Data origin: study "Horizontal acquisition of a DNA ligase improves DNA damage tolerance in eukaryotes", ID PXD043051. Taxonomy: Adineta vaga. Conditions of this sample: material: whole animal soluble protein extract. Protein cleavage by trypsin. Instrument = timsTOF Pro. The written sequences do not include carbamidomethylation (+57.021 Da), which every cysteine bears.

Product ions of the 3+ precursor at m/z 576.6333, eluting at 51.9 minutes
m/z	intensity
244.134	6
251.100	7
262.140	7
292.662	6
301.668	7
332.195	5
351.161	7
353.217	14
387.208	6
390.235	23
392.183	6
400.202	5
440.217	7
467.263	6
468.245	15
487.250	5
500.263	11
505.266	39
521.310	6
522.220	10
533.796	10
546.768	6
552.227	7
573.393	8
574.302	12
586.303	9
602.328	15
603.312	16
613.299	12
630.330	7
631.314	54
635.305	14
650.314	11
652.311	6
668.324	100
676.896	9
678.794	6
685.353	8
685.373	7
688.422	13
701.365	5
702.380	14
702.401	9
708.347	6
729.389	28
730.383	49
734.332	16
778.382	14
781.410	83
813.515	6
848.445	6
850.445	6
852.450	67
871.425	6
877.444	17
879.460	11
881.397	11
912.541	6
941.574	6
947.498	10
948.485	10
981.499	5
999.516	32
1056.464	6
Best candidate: QKLD(-18.01)YVFALYDKDK
Confidence in the match: 65%
Runners-up: none close
Peak annotations: 262.14: y2, 390.24: y3, 505.27: y4, 668.32: y5, 781.41: y6, 852.45: y7, 999.52: y8, 500.26: y8++, 467.26: b4, 630.33: b5, 729.39: b6, 947.50: b8, 244.13: y2-H2O, 487.25: y4-H2O, 650.31: y5-H2O, 981.50: y8-H2O, 353.22: b3-NH3, 613.30: b5-NH3, 602.33: a5, 332.20: int FAL, 392.18: int LYD, 522.22: int YDKD